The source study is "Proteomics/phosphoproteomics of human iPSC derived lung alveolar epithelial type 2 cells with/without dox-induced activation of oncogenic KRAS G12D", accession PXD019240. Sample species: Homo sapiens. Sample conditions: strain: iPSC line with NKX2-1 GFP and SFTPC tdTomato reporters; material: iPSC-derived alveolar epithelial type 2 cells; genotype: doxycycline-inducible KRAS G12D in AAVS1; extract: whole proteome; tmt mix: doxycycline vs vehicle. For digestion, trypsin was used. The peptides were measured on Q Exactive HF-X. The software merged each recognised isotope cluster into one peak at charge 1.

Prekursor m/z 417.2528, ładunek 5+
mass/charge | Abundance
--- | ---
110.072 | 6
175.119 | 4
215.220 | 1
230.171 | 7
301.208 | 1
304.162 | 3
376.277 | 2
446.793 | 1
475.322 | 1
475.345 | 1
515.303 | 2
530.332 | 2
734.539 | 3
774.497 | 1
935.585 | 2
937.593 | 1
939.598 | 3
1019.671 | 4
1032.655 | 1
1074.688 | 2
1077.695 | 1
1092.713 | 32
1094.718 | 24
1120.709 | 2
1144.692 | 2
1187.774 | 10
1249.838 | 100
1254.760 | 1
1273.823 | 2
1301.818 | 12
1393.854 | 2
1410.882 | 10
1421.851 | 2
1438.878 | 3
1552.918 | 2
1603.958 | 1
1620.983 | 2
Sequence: [TMT6plex]-QK[TMT6plex]K[TMT6plex]DNHNLIER, firm
Calculated monoisotopic mass: 2081.2314 Da | Matched intensity: 24% | Bond coverage: 6 of 10 | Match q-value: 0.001
Identified fragments: b5 (1301.818), a6 (1410.882), b4 (1187.774), tag ion (230.171), Imm-H (110.072), y1 (175.119), b6 (1438.878), y2 (304.162), b7 (1552.918), b6-NH3 (1421.851), y4 (530.332), a5 (1273.823)